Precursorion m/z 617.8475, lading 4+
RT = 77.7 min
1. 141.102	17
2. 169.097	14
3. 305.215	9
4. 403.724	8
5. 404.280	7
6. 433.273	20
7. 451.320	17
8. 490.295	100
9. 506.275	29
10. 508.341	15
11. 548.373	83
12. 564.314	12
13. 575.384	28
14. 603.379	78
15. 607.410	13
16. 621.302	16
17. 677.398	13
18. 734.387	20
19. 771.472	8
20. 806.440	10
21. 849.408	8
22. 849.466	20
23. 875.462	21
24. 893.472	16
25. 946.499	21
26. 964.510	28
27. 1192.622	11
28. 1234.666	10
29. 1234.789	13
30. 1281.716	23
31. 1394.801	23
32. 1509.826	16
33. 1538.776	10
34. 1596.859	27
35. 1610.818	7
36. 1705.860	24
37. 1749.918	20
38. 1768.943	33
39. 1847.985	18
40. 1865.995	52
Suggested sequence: [TMTpro]-QGLPATSDIK[TMTpro]DIDSLMR
ID confidence: firm
Modified residues: a TMTpro tag on the N-terminus and a TMTpro tag on K10; Calculated mass: 2467.3602 Da; Precursor mass error: +0.3 ppm; Intensity explained: 59%; Residues the ladder does not order: S14-R17
Assignments:
mz,ion
490.295,b2
603.379,b3
1865.995,y14
1768.943,y13
506.275,y4
575.384,a3
1596.859,y11
1281.716,y8
1394.801,y9
433.273,b1
734.387,y6
1847.985,y14-H2O
141.102,internal PA-CO
621.302,y5
1509.826,y10
169.097,internal PA
305.215,tag ion
771.472,b5
849.408,y7

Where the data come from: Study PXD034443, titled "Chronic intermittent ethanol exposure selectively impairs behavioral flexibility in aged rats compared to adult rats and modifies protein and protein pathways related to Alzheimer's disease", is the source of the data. The sample analysed here came from Rattus norvegicus. Recorded for this sample: material: hippocampus; time: aged (70 weeks old at start); tmt mix: ethanol gavage and water gavage rats; fraction: 4. The enzyme used for digestion was trypsin. Acquisition instrument: Q Exactive HF.